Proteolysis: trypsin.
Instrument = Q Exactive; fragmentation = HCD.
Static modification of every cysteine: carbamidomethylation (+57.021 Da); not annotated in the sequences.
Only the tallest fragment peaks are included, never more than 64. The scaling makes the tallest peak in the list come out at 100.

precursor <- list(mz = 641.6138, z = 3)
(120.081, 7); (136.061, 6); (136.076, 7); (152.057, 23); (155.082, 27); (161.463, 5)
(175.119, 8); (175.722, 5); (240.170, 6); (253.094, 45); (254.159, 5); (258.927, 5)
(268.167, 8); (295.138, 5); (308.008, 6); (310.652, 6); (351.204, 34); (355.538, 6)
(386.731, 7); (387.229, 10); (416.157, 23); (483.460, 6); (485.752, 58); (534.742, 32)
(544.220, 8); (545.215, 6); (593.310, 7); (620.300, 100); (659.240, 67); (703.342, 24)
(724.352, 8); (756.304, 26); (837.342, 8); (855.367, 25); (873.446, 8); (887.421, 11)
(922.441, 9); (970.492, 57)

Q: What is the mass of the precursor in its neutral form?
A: 1921.820 Da = 3 × (m/z − 1.00728).

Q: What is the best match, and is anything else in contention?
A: DHYQDPVPGIT[Phospho]PSSSSR
How sure: almost certain, 99%

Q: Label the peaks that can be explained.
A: 136.076: imm. Y, 155.082: int PG, 175.119: y1, 253.094: b2, 268.167: int PGI, 310.652: y6 2+, 351.204: int PVPG, 416.157: b3, 485.752: y10-H3PO4 2+, 534.742: y10 2+, 544.220: b4, 620.300: y6, 659.240: b5, 703.342: y7-H3PO4, 756.304: b6, 837.342: b7-H2O, 855.367: b7, 873.446: y9-H3PO4, 970.492: y10-H3PO4